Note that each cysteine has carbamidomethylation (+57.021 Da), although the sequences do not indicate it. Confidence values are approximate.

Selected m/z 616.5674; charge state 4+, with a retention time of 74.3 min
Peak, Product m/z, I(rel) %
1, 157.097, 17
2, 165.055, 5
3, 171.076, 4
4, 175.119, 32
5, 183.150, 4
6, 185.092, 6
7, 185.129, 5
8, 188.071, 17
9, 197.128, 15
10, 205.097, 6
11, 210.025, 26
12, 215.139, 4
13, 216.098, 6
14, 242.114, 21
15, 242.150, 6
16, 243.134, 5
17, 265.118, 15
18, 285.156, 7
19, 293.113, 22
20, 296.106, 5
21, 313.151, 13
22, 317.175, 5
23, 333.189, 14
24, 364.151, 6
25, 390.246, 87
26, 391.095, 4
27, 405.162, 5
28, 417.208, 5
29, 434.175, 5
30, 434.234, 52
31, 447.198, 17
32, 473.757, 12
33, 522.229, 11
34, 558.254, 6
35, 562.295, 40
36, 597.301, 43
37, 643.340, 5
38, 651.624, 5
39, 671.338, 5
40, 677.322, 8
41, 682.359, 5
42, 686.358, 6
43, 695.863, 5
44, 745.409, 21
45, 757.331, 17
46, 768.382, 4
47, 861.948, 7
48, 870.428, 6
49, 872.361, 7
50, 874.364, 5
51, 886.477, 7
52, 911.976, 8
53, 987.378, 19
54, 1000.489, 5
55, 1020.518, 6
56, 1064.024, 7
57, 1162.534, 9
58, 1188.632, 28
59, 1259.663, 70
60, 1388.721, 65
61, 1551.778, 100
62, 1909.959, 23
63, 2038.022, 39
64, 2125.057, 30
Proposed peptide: AAVPSGASTGIYEALELRDGDKSR - near certain
Modified residues: none
Chemical formula: C104H171N31O38
Error: +0.1 ppm
Explained intensity: 58%
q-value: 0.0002
Measured neutral mass: 2462.240 Da
Residues the ladder does not order: A1-V3, G6-A7, T9-I11, Y12-E13, L15-E16, L17-R18, G20-D21, K22-S23
What each peak is:
y(1)	175.12
y(3)	390.25
y(5)	562.30
y(6)	677.32
y(8)++	473.76
y(10)	1188.63
y(11)	1259.66
y(13)	1551.78
y(16)++	911.98
y(17)	1909.96
y(19)	2038.02
y(20)	2125.06
b(3)	242.15
internal PS-CO	157.10
internal PS	185.09
internal AL	185.13
internal VP	197.13
internal LE-CO	215.14
internal SGA	216.10
internal PSG	242.11
internal LE	243.13
internal YE-CO	265.12
internal YE	293.11
internal PSGA	313.15
internal YEA	364.15
Looks chimeric with: KLLMMAGIDDCYTSAR, 3+, precursor 615.63. Ions: y(3) 333.19, y(4) 434.23, y(5) 597.30, b(7) 745.41, y(6) 757.33, y(7) 872.36, y(8) 987.38

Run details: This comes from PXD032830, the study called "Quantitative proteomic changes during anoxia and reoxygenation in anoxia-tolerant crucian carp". Conditions of this sample: organism: Carassius carassius. Enzyme: trypsin. What were the spectra measured on? Q Exactive.